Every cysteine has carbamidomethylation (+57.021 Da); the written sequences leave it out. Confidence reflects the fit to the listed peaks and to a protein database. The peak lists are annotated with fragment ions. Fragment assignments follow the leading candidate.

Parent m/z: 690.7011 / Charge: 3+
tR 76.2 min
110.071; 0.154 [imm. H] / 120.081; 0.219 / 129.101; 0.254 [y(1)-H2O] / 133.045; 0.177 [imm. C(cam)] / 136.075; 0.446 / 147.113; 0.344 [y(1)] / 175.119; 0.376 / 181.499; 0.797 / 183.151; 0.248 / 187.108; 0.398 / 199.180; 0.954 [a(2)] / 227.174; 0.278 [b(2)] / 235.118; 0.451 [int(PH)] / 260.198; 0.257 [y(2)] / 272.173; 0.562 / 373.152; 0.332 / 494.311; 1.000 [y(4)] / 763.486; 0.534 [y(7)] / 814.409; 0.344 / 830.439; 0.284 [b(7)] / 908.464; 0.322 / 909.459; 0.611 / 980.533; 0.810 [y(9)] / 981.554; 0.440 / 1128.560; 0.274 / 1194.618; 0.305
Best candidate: IIQQM[+15.9949]SILM[+15.9949]GCGVLPHLK, 0.90
Modifications: oxidation on M5 and oxidation on M9 | Formula: C90H156N24O25S3 | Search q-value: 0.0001 | Protein's organism: Toxoplasma gondii | Measured neutral mass: 2069.081 Da

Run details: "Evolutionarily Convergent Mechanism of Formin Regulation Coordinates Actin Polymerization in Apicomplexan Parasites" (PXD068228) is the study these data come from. The biological material was derived from Toxoplasma gondii ME49. Sample details: strain: ME49; extract: in-gel tryptic digest. Protease used: trypsin. The peptides were measured on Orbitrap Eclipse.